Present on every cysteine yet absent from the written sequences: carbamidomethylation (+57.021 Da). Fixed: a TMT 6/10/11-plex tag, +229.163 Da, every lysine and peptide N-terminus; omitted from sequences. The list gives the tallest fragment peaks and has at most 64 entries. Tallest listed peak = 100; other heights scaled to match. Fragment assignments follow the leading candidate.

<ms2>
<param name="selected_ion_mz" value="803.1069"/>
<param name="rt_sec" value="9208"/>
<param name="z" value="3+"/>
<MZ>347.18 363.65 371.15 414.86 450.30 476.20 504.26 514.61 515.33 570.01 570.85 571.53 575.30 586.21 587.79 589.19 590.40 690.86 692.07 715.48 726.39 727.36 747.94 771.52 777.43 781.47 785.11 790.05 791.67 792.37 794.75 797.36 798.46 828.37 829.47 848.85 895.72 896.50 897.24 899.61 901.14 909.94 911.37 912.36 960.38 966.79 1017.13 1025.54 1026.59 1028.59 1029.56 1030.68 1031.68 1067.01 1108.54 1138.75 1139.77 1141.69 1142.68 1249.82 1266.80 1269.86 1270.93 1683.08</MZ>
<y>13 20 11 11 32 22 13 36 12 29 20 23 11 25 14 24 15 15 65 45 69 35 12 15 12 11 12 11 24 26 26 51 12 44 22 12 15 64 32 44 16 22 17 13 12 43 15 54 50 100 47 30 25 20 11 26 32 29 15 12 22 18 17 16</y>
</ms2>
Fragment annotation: [(347.18, "y3"), (363.65, "y6^2+"), (414.86, "b5^2+"), (450.30, "b6^2+"), (476.20, "y4"), (570.01, "y10^2+"), (586.21, "b3"), (589.19, "y5"), (690.86, "y12^2+"), (692.07, "b10^2+"), (715.48, "b4"), (726.39, "y6"), (727.36, "y6 isotope"), (781.47, "y14-18^2+"), (828.37, "b5"), (829.47, "b5 isotope"), (896.50, "y8"), (899.61, "b6"), (901.14, "b14-18^2+"), (909.94, "b14^2+"), (911.37, "y16^2+"), (966.79, "b15^2+"), (1025.54, "y9"), (1028.59, "b7"), (1029.56, "b7 isotope"), (1067.01, "b17^2+"), (1138.75, "y10"), (1141.69, "b8"), (1142.68, "b8 isotope"), (1266.80, "y11"), (1269.86, "b9"), (1270.93, "b9 isotope")]
Candidate: LQDELAELQLEVAHLEATR
Est. probability: 99%
Modified residues: only the fixed ones
Formula: C102[13C]4H176N27[15N]O35
Theoretical neutral mass: 2406.2957 Da
Matched intensity: 62%
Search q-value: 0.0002
Source protein: Uncharacterized protein (PAPYR_9111, A0ABQ8UE13)
Position in protein: 529-547
Species: Paratrimastix pyriformis
Residues the ladder does not order: L1-D3, V12-A13, T18-R19

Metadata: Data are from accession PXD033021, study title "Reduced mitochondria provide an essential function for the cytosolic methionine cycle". Taxonomy: Paratrimastix pyriformis. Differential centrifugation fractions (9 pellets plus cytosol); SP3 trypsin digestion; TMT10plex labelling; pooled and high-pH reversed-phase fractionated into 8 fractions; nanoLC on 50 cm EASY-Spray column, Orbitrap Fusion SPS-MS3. Digestion of the proteins employed trypsin. Instrument: Orbitrap Fusion (fragmentation by CID). Fragment tolerance: 0.5 m/z.